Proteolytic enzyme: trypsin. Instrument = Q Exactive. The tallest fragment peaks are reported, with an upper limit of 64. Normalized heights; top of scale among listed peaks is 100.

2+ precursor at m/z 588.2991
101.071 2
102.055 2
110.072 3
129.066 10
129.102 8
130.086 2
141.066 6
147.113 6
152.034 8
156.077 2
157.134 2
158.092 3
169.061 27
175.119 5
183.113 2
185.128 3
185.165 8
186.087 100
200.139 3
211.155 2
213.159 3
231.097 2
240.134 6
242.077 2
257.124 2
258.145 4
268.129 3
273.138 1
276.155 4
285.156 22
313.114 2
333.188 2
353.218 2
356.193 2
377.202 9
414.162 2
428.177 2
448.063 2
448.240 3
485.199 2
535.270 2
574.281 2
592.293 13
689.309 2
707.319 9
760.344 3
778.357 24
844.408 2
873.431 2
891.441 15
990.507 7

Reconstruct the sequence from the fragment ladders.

Charge 2+ and m/z 588.2991 put the neutral mass of the precursor at 1174.584 Da.

Reading the y ions from the C-terminus, with water plus a proton (19.018) as the start:
y1 147.113: +128.095 = K
y2 276.155: +129.042 = E
y3 377.202: +101.047 = T
y4 448.240: +71.038 = A
y5 535.270: +87.030 = S
y6 592.293: +57.023 = G
y7 707.319: +115.026 = D
y8 778.357: +71.038 = A
y9 891.441: +113.084 = L/I
y10 990.507: +99.066 = V
Last y ion to MH+: 185.08 = a gap, perhaps A + N, or G + Q

Here is the b series, read from the N-terminus and starting from a proton (1.007):
b2 186.087: +185.080 = a gap, perhaps A + N, or G + Q
b3 285.156: +99.069 = V

Putting the steps together: <185.080>VLADGSATEK. This is not a full sequence. Each L may be isoleucine.

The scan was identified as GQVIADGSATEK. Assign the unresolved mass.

The gap of 185.080 is GQ, calculated 185.080.
The peptide's calculated mass is 1174.583 Da.

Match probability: 99%
What each peak is:
101.071	imm(Q)
102.055	imm(E)
129.102	y1-H2O
130.086	y1-NH3
147.113	y1
157.134	internal IA-CO
158.092	a2
169.061	b2-NH3
185.128	internal IA
185.165	internal VI-CO
186.087	b2
213.159	internal VI
231.097	internal TE
258.145	y2-H2O
268.129	b3-NH3
276.155	y2
285.156	b3
377.202	y3
448.240	y4
535.270	y5
574.281	y6-H2O
592.293	y6
689.309	y7-H2O
707.319	y7
760.344	y8-H2O
778.357	y8
873.431	y9-H2O
891.441	y9
990.507	y10